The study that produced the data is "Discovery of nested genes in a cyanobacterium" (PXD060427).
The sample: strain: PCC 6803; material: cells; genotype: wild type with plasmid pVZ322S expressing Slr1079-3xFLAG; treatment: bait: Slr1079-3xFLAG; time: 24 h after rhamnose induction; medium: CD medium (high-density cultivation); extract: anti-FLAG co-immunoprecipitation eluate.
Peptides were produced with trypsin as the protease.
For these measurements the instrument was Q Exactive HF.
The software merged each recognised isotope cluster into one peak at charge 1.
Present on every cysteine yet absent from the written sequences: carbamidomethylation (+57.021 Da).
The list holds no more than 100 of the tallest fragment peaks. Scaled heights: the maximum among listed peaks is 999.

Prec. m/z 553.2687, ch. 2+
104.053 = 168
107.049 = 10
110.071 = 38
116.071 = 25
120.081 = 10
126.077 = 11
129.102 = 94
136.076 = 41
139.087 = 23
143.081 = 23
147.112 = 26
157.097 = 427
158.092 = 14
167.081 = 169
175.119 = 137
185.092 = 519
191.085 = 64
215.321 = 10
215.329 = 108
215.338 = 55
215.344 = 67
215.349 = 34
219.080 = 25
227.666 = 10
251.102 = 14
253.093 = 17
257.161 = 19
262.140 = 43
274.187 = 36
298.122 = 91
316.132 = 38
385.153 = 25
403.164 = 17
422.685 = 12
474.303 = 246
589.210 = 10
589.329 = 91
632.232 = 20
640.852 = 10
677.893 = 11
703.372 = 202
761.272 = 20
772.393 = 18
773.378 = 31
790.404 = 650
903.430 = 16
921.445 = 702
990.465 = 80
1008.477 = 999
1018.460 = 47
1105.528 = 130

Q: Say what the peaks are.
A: y1 +R 175.119, y2 +V 274.187, y4 +SI 474.303, y5 +D 589.329, y6 +N 703.372, y7 +S 790.404, y8 +M 921.445, y9 +S 1008.477, b2 +PS 185.092, b3 +M 316.132, b4 +S 403.164, b6 +ND 632.232, y1-17 158.092, y2-17 257.161, y7-18 772.393, y7-17 773.378, y8-18 903.430, y9-18 990.465, b2-18 167.081, b3-18 298.122, b4-18 385.153, a2 157.097, parent 1105.528, internal SM-28 191.085, internal SM 219.080, immonium M 104.053

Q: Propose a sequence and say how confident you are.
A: PSMSNDSIVR
Confidence in the match: secure, 99%